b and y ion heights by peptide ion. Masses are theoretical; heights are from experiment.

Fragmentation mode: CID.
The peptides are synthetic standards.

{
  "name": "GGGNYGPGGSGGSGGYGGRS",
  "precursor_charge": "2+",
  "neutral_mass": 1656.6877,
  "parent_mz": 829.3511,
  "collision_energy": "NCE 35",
  "masses": [1372.588,1339.530,1282.508,1209.524,1152.503,1119.445,1062.424,1055.450,1005.402,998.429,941.407,918.370,861.349,854.375,804.327,800.840,797.354,776.830,772.330,743.819,740.332,717.295,686.797,653.300,605.266,603.252,596.279,576.755,539.257,528.229,506.199,471.207,449.178,376.194,319.172,286.115],
  "heights": [7,4,6,92,100,4,5,6,4,25,27,5,2,41,5,2,23,46,21,4,15,8,51,23,23,1,16,29,17,2,9,16,12,21,5,2],
  "label": ["y16","b17","b16","y15","y14","b15","b14","y13","b13","y12","y11","b12","b11","y10","b10","y19++","y9","b19++","y18++","y17++","y8","b9","y16++","y7","y15++","b7","y6","y14++","y5","y13++","b6","y11++","b5","y4","y3","b4"]
}

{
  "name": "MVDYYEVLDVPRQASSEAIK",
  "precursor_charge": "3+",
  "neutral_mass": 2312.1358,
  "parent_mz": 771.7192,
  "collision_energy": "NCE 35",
  "masses": [1227.560,1128.492,1091.555,1042.021,1013.465,991.962,984.507,902.976,900.381,821.444,801.312,756.923,740.861,707.388,705.378,672.270,650.846,593.333,543.799,509.206,346.143,231.116],
  "heights": [3,2,11,100,3,3,18,36,6,23,2,12,1,16,1,3,13,11,10,2,4,1],
  "label": ["b10","b9","y19++","y18++","b8","b17++","y17++","y16++","b7","y15++","b6","y14++","b12++","y13++","y7","b5","y12++","y11++","y10++","b4","b3","b2"]
}

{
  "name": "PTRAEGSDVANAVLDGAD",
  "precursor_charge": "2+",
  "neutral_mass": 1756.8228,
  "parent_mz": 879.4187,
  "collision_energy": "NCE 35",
  "masses": [1496.734,1381.707,1332.591,1268.623,1203.549,1169.555,1146.527,1098.517,1059.495,984.474,944.468,913.437,845.400,830.892,814.369,812.900,780.368,777.381,774.363,748.871,699.342,691.357,660.320,634.815,612.310,589.283,585.281,555.289,549.762,492.741,490.214,457.222,426.246,377.130,355.209],
  "heights": [3,15,3,46,6,27,2,19,2,24,9,21,15,7,38,83,4,18,10,100,9,13,7,10,10,10,17,12,5,2,18,2,4,3,4],
  "label": ["b15","b14","y14","b13","y13","b12","y12","b11","y11","b10","y10","b9","y9","y17++","b8","b17++","y16++","b16++","y8","b15++","b7","b14++","y7","b13++","b6","y6","b12++","b5","b11++","b10++","y5","b9++","b4","y4","b3"]
}

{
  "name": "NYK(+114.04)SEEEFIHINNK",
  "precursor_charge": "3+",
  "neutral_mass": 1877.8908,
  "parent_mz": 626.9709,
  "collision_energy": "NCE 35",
  "masses": [1254.564,1141.480,1014.537,994.411,885.494,882.931,866.900,865.369,801.400,752.857,738.426,736.326,696.315,680.331,636.815,607.283,572.293,571.243,520.251,507.772,497.709,488.283,443.251,375.199,369.716,313.174,278.114,261.156,188.103],
  "heights": [1,3,1,3,4,6,4,4,64,4,7,4,29,100,4,9,14,6,29,9,4,14,13,19,3,7,6,3,1],
  "label": ["b9","b8","y8","b7","y7","y13++","b13++","b6","y12++","b11++","y6","b5","b10++","y11++","y10++","b4","y9++","b8++","b3","y8++","b7++","y4","y7++","y3","y6++","y5++","b2","y2","y3++"]
}

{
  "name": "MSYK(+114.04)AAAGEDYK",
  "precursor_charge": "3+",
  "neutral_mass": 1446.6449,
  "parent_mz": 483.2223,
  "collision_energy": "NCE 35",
  "masses": [837.392,824.378,766.355,753.341,695.318,682.304,658.810,651.277,624.281,615.293,611.267,569.745,554.246,533.762,512.232,447.711,425.203,419.200,412.693,383.681,382.143,377.174,348.163,341.656,312.644,310.176,306.137,277.626,219.080],
  "heights": [4,5,14,13,14,72,51,2,14,35,100,29,13,5,4,8,7,77,6,47,4,14,13,27,7,40,4,1,10],
  "label": ["b7","y8","b6","y7","b5","y6","y11++","b11++","b4","y10++","y5","b10++","y4","y9++","b9++","b8++","y3","b7++","y8++","b6++","b3","y7++","b5++","y6++","b4++","y2","y5++","y4++","b2"]
}

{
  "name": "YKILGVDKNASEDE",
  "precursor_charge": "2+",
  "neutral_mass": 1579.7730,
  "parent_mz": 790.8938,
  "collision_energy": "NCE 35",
  "masses": [1433.727,1318.700,1289.622,1189.658,1176.538,1102.625,1063.454,1031.588,1006.432,917.545,907.364,717.367,709.362,674.424,664.242,659.854,645.315,595.332,588.773,575.355,551.816,550.199,532.231,518.334,516.298,503.720,479.162,459.276,405.250,392.130,292.166,263.087],
  "heights": [1,8,28,10,42,25,66,5,12,15,35,100,22,32,6,37,10,7,5,7,4,2,3,26,2,2,4,2,20,2,14,4],
  "label": ["b13","b12","y12","b11","y11","b10","y10","b9","y9","b8","y8","b13++","y13++","b6","y6","b12++","y12++","b11++","y11++","b5","b10++","y5","y10++","b4","b9++","y9++","y4","b8++","b3","y3","b2","y2"]
}

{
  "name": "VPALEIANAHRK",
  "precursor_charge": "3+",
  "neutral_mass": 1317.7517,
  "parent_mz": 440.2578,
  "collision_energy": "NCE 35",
  "masses": [610.349,561.823,526.304,469.762,197.128],
  "heights": [100,78,17,17,9],
  "label": ["y11++","y10++","y9++","y8++","b2"]
}

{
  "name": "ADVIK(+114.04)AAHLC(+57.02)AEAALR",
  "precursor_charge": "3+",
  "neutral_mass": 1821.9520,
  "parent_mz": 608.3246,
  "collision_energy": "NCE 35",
  "masses": [920.495,903.472,876.465,818.951,790.388,783.436,769.417,768.385,732.867,712.875,697.348,641.362,632.827,630.357,597.308,591.806,559.320,556.287,520.769,517.293,460.751,452.239,430.277,399.224,359.240,286.140,187.071],
  "heights": [2,2,2,6,5,3,30,2,3,100,5,6,4,11,11,28,8,16,11,6,3,5,4,6,2,12,1],
  "label": ["b8","y8","y15++","y14++","y7","b7","y13++","b14++","b13++","y12++","b12++","b5","b11++","y6","b10++","y11++","y5","y10++","y9++","b9++","b8++","y8++","y4","b4","y3","b3","b2"]
}

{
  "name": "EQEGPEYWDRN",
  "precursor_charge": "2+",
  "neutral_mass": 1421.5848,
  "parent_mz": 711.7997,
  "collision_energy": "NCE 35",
  "masses": [1293.549,1165.491,1134.438,1036.448,1019.411,979.427,882.374,833.331,753.331,670.268,647.278,645.773,590.268,583.249,541.225,518.728,490.217,444.173,441.691,404.189,387.151,377.169,289.162,258.108],
  "heights": [1,22,4,47,10,36,7,14,75,15,19,28,100,32,7,8,15,1,3,39,7,3,15,10],
  "label": ["y10","y9","b9","y8","b8","y7","y6","b7","y5","b6","y10++","b10++","y4","y9++","b5","y8++","y7++","b4","y6++","y3","b3","y5++","y2","b2"]
}

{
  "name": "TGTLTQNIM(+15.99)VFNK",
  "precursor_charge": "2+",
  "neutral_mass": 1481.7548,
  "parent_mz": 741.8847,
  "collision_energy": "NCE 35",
  "masses": [1336.657,1223.645,1222.614,1110.561,1075.545,1009.514,976.477,881.455,829.441,767.412,716.357,691.361,662.850,654.328,612.326,602.314,555.784,507.293,505.260,474.256,408.224,373.208,261.156,260.124],
  "heights": [11,22,17,69,32,52,13,49,16,23,7,3,17,100,18,8,8,36,2,8,50,8,16,6],
  "label": ["b12","y10","b11","y9","b10","y8","b9","y7","b8","y6","b7","y12++","y11++","y5","y10++","b6","y9++","y4","y8++","b5","y3","b4","y2","b3"]
}